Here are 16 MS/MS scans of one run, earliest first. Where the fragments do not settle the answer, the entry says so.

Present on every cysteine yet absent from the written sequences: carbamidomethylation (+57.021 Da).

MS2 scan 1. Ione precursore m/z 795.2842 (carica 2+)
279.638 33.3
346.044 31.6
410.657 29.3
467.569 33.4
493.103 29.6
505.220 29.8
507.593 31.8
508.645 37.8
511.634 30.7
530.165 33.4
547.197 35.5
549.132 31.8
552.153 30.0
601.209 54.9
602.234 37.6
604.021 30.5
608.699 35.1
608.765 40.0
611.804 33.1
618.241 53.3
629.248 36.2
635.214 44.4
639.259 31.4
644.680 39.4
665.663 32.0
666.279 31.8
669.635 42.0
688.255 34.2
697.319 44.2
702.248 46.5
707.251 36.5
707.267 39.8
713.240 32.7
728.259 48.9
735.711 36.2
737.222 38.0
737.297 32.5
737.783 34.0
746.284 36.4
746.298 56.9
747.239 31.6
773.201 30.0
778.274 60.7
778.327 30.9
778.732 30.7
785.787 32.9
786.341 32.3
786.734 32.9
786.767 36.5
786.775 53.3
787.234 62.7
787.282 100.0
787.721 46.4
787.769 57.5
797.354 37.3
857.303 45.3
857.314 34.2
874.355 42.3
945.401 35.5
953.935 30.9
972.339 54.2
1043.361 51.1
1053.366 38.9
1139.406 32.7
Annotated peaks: 505.220: y4; 857.303: y7; 972.339: y8; 1043.361: y9; 737.783: y13^2; 547.197: b5; 618.241: b6; 874.355: y8-H3PO4; 945.401: y9-H3PO4; 1139.406: y10-H2O; 635.214: y11-NH3^2; 530.165: b5-NH3; 601.209: b6-NH3; 746.298: precursor-H3PO4^2; 786.767: precursor-NH3^2
Putative peptide: DTSENADGQS[+79.9663]DENK
Conf.: highly likely
Modified residues: phosphorylation on S10; Calculated mass: 1588.5526 Da; Share of listed intensity explained: 25%; Observed mass: 1588.554 Da

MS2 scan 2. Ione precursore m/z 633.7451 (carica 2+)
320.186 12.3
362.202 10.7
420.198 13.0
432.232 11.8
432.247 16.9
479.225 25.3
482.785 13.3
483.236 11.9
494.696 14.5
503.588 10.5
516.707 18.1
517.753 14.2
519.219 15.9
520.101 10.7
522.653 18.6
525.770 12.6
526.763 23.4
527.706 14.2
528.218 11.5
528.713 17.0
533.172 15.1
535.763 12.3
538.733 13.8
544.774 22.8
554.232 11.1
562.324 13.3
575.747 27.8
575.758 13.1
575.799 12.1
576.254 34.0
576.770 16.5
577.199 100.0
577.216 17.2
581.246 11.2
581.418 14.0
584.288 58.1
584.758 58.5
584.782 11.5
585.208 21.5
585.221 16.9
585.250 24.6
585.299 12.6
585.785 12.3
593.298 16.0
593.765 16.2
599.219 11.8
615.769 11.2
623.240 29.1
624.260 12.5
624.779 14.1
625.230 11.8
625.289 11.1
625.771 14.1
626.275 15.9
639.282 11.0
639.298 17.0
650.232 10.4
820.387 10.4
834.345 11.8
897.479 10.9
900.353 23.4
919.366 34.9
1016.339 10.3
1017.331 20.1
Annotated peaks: 432.247: y4; 1016.339: y8; 577.199: y9^2; 528.218: y9-H3PO4^2; 483.236: b4-H3PO4; 650.232: b5-H2O; 584.758: precursor-H3PO4^2; 625.230: precursor-NH3^2
Putative peptide: LHS[+79.9663]YSS[+79.9663]PSTK
Conf.: less likely
Other possibilities: LHS[+79.9663]YS[+79.9663]SPSTK - less likely; LHSYS[+79.9663]S[+79.9663]PSTK - less likely
The peaks do not settle the modification site.
Observed mass: 1265.476 Da

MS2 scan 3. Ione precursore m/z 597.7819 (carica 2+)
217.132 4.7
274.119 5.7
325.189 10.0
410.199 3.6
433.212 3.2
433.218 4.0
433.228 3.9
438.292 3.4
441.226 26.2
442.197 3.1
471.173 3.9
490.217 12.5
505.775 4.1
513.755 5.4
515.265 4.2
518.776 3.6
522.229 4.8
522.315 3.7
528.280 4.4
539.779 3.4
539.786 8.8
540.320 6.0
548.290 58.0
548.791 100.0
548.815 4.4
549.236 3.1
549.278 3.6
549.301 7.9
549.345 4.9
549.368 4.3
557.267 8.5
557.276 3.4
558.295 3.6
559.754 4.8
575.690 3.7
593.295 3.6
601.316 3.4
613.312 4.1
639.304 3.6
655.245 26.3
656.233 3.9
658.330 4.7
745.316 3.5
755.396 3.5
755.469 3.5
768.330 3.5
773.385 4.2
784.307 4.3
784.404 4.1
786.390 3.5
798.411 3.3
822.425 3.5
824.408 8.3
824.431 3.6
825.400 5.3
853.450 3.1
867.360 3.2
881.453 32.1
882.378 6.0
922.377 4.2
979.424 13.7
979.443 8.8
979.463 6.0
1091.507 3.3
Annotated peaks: 655.245: y5; 768.330: y6; 882.378: y7; 979.424: y8; 490.217: y8^2; 540.320: b5; 853.450: b8; 557.267: y5-H3PO4; 784.404: y7-H3PO4; 881.453: y8-H3PO4; 441.226: y8-H3PO4^2; 410.199: b4-NH3; 548.791: precursor-H3PO4^2; 325.189: internal PNL
Putative peptide: SKPNLPSES[+79.9663]R
Conf.: more likely than not
Other possibilities: SKPNLPS[+79.9663]ESR - less likely
The peaks do not settle the modification site.
Observed mass: 1193.549 Da

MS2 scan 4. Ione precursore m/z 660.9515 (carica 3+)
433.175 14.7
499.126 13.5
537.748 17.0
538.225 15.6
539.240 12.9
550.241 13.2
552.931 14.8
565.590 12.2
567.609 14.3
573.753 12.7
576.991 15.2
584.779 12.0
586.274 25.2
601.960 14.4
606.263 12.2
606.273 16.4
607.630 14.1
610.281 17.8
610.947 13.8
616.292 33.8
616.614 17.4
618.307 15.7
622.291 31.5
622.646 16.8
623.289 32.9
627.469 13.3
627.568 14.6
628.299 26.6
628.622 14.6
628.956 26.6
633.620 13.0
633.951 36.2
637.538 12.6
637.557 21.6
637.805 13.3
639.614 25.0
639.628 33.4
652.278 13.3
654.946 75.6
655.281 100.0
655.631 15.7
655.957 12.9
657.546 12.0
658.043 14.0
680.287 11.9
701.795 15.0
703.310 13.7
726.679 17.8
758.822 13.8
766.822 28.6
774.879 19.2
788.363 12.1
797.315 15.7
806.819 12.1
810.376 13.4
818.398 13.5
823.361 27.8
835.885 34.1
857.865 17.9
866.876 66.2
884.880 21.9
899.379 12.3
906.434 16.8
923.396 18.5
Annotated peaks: 766.822: y13^2; 823.361: y14^2; 866.876: y15^2; 857.865: y15-H2O^2; 628.299: precursor-H3PO4^3; 639.614: precursor-CH4SO^3; 654.946: precursor-H2O^3; 655.281: precursor-NH3^3
Putative peptide: M[+15.9949]TSLETKTSDT[+79.9663]ETEPSK
Conf.: less likely
Other possibilities: M[+15.9949]TSLETKTSDTET[+79.9663]EPSK - less likely; M[+15.9949]TSLETKTS[+79.9663]DTETEPSK - less likely; M[+15.9949]TSLETKTSDTETEPS[+79.9663]K - less likely
The peaks do not settle the modification site.
Observed mass: 1979.833 Da

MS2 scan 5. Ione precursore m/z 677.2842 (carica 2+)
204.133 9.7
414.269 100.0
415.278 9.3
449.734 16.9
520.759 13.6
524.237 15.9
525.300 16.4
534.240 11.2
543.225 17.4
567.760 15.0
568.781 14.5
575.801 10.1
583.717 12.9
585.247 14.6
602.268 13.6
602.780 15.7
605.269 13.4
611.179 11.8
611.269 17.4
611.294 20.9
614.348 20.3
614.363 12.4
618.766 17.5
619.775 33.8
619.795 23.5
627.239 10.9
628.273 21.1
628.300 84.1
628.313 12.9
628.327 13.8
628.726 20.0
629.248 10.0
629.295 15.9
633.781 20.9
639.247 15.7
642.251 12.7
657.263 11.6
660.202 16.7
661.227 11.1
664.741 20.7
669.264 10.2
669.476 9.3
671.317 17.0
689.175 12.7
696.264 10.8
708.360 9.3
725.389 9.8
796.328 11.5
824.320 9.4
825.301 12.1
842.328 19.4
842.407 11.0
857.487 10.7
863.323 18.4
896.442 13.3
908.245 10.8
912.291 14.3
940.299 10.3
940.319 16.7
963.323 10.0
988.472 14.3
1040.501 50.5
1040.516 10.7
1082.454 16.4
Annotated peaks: 204.133: y2; 414.269: y4; 614.348: y6; 611.179: b6; 940.299: b9; 525.300: y5-H2O; 896.442: y9-H2O; 1040.501: y11-H3PO4; 642.251: b7-H3PO4; 842.328: b9-H3PO4; 628.300: precursor-H3PO4^2
Putative peptide: SQGS[+79.9663]GNEAEPLGK
Conf.: highly likely
Modified residues: phosphorylation on S4; Calculated mass: 1352.5609 Da; Share of listed intensity explained: 31%; Observed mass: 1352.554 Da

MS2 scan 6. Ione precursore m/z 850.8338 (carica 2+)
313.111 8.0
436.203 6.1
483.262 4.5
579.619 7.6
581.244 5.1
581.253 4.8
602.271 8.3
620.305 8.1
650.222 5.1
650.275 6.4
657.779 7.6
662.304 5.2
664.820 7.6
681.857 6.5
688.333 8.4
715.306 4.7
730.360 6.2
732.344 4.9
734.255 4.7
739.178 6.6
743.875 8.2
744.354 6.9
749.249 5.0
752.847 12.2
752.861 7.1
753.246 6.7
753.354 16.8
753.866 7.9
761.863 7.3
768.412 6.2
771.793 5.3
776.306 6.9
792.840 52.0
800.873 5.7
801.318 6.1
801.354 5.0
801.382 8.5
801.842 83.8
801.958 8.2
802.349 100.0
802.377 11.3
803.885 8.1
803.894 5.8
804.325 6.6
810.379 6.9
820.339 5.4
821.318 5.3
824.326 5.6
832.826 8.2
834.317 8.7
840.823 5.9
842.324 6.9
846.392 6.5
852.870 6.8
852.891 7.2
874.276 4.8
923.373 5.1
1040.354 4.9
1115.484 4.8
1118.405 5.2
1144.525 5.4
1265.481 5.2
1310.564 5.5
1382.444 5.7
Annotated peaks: 436.203: y4; 662.304: y6; 771.793: y13^2; 581.244: b5; 1265.481: b11; 734.255: b13^2; 483.262: b5-H3PO4; 650.275: b6-H3PO4; 874.276: b8-H2O; 1118.405: b10-H2O; 801.842: precursor-H3PO4^2; 842.324: precursor-NH3^2; 802.349: precursor-H3PO4^2 M+1
Putative peptide: ASS[+79.9663]RVS[+79.9663]GSFPEDSSK
Conf.: about even
Other possibilities: ASS[+79.9663]RVSGS[+79.9663]FPEDSSK - less likely; AS[+79.9663]SRVS[+79.9663]GSFPEDSSK - less likely; AS[+79.9663]SRVSGS[+79.9663]FPEDSSK - less likely
The peaks do not settle the modification site.
Observed mass: 1699.653 Da

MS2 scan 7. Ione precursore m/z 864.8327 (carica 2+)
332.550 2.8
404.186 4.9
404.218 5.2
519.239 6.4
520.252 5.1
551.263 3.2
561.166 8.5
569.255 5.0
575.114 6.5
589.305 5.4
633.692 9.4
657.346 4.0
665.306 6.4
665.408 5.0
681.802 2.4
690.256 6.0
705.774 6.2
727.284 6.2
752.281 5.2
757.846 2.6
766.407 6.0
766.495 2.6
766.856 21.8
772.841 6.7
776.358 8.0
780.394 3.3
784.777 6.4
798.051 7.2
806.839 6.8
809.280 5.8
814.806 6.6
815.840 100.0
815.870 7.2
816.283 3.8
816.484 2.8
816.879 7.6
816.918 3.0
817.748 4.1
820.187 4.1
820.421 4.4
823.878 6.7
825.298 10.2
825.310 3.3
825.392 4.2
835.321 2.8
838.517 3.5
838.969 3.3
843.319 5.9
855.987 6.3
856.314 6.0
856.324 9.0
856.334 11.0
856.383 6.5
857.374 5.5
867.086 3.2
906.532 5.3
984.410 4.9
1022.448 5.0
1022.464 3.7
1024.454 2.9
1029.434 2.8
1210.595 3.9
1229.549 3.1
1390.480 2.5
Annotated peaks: 404.218: y3; 519.239: y4; 589.305: b5; 815.840: precursor-H3PO4^2; 856.314: precursor-NH3^2
Putative peptide: GFDRLS[+79.9663]TEGS[+79.9663]DQEK
Conf.: less likely
Other possibilities: GFDRLST[+79.9663]EGS[+79.9663]DQEK - less likely; GFDRLS[+79.9663]T[+79.9663]EGSDQEK - less likely
The peaks do not settle the modification site.
Observed mass: 1727.651 Da

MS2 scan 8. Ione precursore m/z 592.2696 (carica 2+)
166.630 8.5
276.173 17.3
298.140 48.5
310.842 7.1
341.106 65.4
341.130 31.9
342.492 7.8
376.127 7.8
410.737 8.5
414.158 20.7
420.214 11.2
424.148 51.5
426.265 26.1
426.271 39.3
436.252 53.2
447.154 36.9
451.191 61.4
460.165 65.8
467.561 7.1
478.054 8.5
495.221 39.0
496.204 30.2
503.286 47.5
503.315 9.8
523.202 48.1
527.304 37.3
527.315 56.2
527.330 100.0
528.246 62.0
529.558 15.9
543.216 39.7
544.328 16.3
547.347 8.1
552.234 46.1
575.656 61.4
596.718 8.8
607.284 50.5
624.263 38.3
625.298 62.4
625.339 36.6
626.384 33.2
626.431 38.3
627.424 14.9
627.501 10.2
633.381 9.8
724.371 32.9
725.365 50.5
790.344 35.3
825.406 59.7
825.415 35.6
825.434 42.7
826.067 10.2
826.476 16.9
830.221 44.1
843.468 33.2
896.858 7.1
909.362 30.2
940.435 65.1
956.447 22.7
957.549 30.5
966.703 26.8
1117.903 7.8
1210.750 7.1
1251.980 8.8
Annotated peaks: 625.298: y5; 724.371: y6; 825.415: y7; 940.435: y8; 460.165: b4; 426.271: y4-H3PO4; 527.315: y5-H3PO4; 607.284: y5-H2O; 626.384: y6-H3PO4; 341.106: b3-H2O
Putative peptide: ENDTVTIS[+79.9663]PK
Conf.: almost certain
Modified residues: phosphorylation on S8; Calculated mass: 1182.5169 Da; Share of listed intensity explained: 24%; Observed mass: 1182.525 Da

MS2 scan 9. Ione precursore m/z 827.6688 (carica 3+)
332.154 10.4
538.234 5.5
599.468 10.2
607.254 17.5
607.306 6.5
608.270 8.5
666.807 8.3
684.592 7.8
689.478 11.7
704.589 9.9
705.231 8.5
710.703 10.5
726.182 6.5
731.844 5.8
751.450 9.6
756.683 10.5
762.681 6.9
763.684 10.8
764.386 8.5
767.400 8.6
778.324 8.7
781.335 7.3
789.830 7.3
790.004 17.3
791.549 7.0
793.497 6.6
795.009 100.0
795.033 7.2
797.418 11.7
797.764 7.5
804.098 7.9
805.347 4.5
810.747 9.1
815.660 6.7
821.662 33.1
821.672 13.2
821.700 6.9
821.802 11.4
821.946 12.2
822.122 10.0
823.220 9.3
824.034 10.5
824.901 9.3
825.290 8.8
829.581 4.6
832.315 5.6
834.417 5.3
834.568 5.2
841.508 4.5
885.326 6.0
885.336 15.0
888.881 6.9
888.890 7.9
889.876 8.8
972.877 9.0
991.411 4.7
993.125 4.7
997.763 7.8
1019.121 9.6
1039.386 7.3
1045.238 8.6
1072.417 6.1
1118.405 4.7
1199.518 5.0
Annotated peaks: 608.270: y9^2; 789.830: y12^2; 888.881: y14^2; 538.234: b4; 705.231: b5; 1072.417: b17^2; 607.254: b5-H3PO4; 805.347: b7-H3PO4; 885.326: b7-H2O; 795.009: precursor-H3PO4^3; 821.662: precursor-H2O^3
Putative peptide: ERDHS[+79.9663]PTPS[+79.9663]VFNSDEERYR
Conf.: about even
Other possibilities: ERDHS[+79.9663]PTPSVFNSDEERY[+79.9663]R - less likely; ERDHS[+79.9663]PTPSVFNS[+79.9663]DEERYR - less likely; ERDHS[+79.9663]PT[+79.9663]PSVFNSDEERYR - less likely
The peaks do not settle the modification site.
Observed mass: 2479.985 Da

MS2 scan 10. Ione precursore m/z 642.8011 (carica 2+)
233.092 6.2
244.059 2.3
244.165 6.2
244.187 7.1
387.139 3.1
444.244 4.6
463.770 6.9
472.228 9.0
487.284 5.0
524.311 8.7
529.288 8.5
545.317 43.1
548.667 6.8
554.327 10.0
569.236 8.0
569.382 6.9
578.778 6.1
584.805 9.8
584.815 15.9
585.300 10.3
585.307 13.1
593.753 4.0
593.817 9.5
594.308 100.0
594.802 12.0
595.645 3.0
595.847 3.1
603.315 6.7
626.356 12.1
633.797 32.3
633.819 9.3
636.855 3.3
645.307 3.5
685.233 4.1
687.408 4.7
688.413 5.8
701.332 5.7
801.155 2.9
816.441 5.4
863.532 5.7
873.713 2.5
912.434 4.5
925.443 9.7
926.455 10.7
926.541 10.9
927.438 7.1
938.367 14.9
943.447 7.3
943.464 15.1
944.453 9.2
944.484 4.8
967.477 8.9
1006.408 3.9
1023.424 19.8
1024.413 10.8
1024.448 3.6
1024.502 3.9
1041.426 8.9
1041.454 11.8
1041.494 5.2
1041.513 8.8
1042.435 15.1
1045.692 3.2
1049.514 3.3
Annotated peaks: 244.165: y2; 487.284: y4; 687.408: y6; 967.477: y8; 1024.502: y9; 685.233: b6; 1041.426: b9; 926.541: y9-H3PO4; 463.770: y9-H3PO4^2; 529.288: y10-H3PO4^2; 387.139: b4-H3PO4; 943.464: b9-H3PO4; 1023.424: b9-H2O; 1024.413: b9-NH3; 472.228: b9-H3PO4^2; 233.092: a2; 593.817: precursor-H3PO4^2; 633.797: precursor-H2O^2; 444.244: internal SIKD
Putative peptide: EMGS[+79.9663]LSIKDPK
Conf.: highly likely
Other possibilities: EMGSLS[+79.9663]IKDPK - less likely
The peaks do not settle the modification site.
Modified residues: phosphorylation on S4; Calculated mass: 1283.5833 Da; Share of listed intensity explained: 28%; Observed mass: 1283.588 Da

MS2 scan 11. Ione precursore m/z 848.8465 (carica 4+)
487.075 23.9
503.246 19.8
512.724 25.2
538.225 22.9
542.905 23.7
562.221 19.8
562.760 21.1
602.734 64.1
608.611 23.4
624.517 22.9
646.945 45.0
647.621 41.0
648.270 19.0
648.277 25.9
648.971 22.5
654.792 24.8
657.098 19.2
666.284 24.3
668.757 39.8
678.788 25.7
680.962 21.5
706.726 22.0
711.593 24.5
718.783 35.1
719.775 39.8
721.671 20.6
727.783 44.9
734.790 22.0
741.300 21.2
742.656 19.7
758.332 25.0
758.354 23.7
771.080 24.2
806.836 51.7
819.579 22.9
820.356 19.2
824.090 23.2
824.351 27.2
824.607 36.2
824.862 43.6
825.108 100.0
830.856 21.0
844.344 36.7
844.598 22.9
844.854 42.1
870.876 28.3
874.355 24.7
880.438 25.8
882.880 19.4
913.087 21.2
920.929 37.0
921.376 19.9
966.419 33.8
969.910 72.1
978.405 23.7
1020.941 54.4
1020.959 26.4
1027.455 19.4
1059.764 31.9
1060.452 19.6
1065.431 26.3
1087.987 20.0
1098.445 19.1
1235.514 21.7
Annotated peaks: 921.376: y7; 978.405: y8; 1065.431: y9; 806.836: y14^2; 538.225: y14^3; 870.876: y15^2; 969.910: y17^2; 646.945: y17^3; 1059.764: y28^3; 727.783: b13^2; 880.438: y8-H3PO4; 920.929: y17-H3PO4^2; 562.760: b11-H3PO4^2; 602.734: b11-H2O^2; 668.757: b12-NH3^2; 678.788: b13-H3PO4^2; 718.783: b13-H2O^2; 824.351: precursor-H3PO4^4; 844.344: precursor-H2O^4; 844.598: precursor-NH3^4; 824.607: precursor-H3PO4^4 M+1; 824.862: precursor-H3PO4^4 M+2; 825.108: precursor-H3PO4^4 M+3; 844.854: precursor-NH3^4 M+1
Putative peptide: TNSDSALHQS[+79.9663]TMTPTQPESFSSGS[+79.9663]QDVHQK
Conf.: less likely
Other possibilities: TNSDS[+79.9663]ALHQSTMTPTQPESFSSGS[+79.9663]QDVHQK - less likely; TNS[+79.9663]DSALHQSTMTPTQPESFSSGS[+79.9663]QDVHQK - less likely; T[+79.9663]NSDSALHQSTMTPTQPESFSSGS[+79.9663]QDVHQK - less likely
The peaks do not settle the modification site.
Observed mass: 3391.357 Da

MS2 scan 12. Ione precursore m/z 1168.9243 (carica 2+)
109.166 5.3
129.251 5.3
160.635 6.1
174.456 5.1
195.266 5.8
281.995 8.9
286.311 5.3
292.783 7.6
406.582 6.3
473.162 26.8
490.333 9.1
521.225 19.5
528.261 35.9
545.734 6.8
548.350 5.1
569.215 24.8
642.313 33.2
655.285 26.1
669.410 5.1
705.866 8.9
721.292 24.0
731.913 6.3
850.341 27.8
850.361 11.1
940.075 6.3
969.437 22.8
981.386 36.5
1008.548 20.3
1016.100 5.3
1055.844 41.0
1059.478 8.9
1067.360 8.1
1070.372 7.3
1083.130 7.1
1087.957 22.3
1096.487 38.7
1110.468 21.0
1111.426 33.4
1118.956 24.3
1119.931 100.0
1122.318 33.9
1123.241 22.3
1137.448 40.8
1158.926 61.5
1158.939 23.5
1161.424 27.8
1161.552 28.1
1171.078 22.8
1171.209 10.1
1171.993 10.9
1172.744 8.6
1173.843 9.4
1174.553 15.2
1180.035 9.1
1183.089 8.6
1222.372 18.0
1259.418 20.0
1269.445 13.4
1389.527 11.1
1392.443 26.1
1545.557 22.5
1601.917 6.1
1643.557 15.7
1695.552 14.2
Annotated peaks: 521.225: y5; 721.292: y7; 850.341: y8; 1392.443: y12; 1695.552: y15; 1055.844: y19^2; 528.261: b5; 642.313: b6; 1389.527: b13-H3PO4; 1119.931: precursor-H3PO4^2
Putative peptide: ILEGDNGMDS[+79.9663]DMEEEADDGSK
Conf.: highly likely
Modified residues: phosphorylation on S10; Calculated mass: 2335.8345 Da; Share of listed intensity explained: 28%; Observed mass: 2335.834 Da

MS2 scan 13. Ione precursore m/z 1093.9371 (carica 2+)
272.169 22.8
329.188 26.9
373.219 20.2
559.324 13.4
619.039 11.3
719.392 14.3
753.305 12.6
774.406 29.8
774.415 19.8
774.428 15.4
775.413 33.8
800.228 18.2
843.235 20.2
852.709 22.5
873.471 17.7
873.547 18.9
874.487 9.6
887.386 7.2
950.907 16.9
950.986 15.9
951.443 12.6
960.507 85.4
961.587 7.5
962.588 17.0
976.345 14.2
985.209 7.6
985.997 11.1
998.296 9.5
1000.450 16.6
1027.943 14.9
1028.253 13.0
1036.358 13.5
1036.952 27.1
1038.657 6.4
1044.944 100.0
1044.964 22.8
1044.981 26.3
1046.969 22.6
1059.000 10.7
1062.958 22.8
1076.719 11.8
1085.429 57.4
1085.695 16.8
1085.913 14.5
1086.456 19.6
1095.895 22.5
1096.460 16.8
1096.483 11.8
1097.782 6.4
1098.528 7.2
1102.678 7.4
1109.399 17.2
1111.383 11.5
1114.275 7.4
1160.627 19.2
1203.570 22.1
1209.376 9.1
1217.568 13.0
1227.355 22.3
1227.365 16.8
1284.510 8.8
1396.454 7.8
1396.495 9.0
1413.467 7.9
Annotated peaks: 272.169: y2; 373.219: y3; 559.324: y5; 774.406: y8; 873.471: y9; 960.507: y10; 1160.627: y12; 1114.275: b9; 1227.365: b10; 1413.467: b12; 950.907: y18-H3PO4^2; 800.228: b7-H3PO4; 1209.376: b10-H2O; 1396.454: b12-NH3; 1044.944: precursor-H3PO4^2; 1085.429: precursor-NH3^2
Putative peptide: TSST[+79.9663]CS[+79.9663]NESLSVGGTSVTPR
Conf.: less likely
Other possibilities: TSS[+79.9663]TCS[+79.9663]NESLSVGGTSVTPR - less likely; T[+79.9663]SSTCS[+79.9663]NESLSVGGTSVTPR - less likely; TS[+79.9663]STCS[+79.9663]NESLSVGGTSVTPR - less likely
The peaks do not settle the modification site.
Observed mass: 2185.860 Da

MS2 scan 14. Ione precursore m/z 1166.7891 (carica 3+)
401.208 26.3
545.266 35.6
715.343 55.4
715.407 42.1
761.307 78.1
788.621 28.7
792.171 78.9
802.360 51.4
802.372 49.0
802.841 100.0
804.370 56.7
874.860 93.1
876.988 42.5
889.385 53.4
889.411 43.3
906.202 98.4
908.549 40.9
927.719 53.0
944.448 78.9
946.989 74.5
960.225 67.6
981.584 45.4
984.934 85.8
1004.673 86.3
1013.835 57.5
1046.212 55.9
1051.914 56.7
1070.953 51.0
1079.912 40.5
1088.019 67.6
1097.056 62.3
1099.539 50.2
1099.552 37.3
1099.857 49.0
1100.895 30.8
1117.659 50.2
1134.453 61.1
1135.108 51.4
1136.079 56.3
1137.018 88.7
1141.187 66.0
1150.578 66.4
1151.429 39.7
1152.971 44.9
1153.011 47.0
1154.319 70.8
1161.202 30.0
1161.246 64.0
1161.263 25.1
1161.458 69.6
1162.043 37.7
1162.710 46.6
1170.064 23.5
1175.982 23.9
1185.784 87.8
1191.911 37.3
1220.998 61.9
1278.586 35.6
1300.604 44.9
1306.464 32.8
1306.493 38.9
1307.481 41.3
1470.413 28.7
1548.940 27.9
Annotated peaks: 401.208: y3; 715.343: y6; 802.372: y7; 889.411: y8; 1099.539: y10; 1300.604: y13; 1099.857: b18^2; 1151.429: b21-H3PO4^2; 1191.911: b21-NH3^2
Putative peptide: ESES[+79.9663]ALMEDRDESEVS[+79.9663]DEGGSPISSEGQEPR
Conf.: less likely
Other possibilities: ESES[+79.9663]ALMEDRDES[+79.9663]EVSDEGGSPISSEGQEPR - less likely; ES[+79.9663]ESALMEDRDESEVS[+79.9663]DEGGSPISSEGQEPR - less likely; ES[+79.9663]ESALMEDRDES[+79.9663]EVSDEGGSPISSEGQEPR - less likely
The peaks do not settle the modification site.
Observed mass: 3497.345 Da

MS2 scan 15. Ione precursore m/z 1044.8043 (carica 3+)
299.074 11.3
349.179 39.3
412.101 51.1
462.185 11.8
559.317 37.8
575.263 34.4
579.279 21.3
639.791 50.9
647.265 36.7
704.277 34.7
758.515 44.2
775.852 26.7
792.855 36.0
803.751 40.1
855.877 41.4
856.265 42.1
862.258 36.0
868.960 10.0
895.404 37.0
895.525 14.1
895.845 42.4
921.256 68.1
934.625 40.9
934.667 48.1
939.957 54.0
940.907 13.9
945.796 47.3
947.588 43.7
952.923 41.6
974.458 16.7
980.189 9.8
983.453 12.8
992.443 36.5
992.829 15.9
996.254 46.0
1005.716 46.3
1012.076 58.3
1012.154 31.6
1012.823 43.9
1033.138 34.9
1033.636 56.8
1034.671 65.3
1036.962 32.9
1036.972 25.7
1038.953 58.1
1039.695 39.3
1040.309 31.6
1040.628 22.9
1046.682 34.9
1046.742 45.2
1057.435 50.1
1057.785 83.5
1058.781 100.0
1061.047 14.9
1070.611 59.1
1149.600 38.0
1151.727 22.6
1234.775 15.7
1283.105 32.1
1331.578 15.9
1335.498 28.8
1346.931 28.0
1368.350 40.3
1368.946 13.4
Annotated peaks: 349.179: y3; 559.317: y5; 575.263: y11^2; 775.852: y15^2; 952.923: y18^2; 1036.972: y20^2; 895.404: y17-H2O^2; 1012.154: precursor-H3PO4^3
Putative peptide: ASVVDPSTESSPAPQEGSEQPAS[+79.9663]PASPLSSR
Conf.: less likely
Other possibilities: ASVVDPSTESSPAPQEGSEQPASPAS[+79.9663]PLSSR - less likely
The peaks do not settle the modification site.
Observed mass: 3131.391 Da

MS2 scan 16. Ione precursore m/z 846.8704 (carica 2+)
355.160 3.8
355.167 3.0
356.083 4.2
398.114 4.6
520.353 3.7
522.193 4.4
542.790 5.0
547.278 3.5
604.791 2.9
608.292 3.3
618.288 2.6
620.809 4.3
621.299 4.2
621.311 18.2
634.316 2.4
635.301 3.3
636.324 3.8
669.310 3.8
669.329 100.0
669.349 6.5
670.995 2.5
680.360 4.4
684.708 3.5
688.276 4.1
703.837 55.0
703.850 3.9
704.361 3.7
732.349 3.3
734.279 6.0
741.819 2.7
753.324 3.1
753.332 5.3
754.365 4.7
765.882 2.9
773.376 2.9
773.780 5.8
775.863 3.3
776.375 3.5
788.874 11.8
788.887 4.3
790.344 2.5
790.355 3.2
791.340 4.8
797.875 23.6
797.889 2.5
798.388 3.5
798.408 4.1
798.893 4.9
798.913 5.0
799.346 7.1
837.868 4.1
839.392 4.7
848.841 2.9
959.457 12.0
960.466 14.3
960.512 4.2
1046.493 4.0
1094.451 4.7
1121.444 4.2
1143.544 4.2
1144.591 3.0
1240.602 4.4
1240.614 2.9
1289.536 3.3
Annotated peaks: 959.457: y8; 1046.493: y9; 1143.544: y10; 1240.602: y11; 620.809: y11^2; 669.329: y12^2; 356.083: b3; 734.279: b7; 703.837: y13-H3PO4^2; 754.365: y14-H3PO4^2; 355.160: b4-H3PO4; 797.875: precursor-H3PO4^2; 837.868: precursor-H2O^2; 960.466: y8 M+1
Putative peptide: STS[+79.9663]PPPSPEVWADSR
Conf.: highly likely
Modified residues: phosphorylation on S3; Calculated mass: 1691.7192 Da; Share of listed intensity explained: 53%; Observed mass: 1691.726 Da

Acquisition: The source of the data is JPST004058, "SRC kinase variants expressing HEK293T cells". The sample analysed here came from Homo sapiens. Sample conditions: strain: HEK293T; material: cell lysate; extract: TiO2 phosphopeptide enrichment. The sample was digested using trypsin.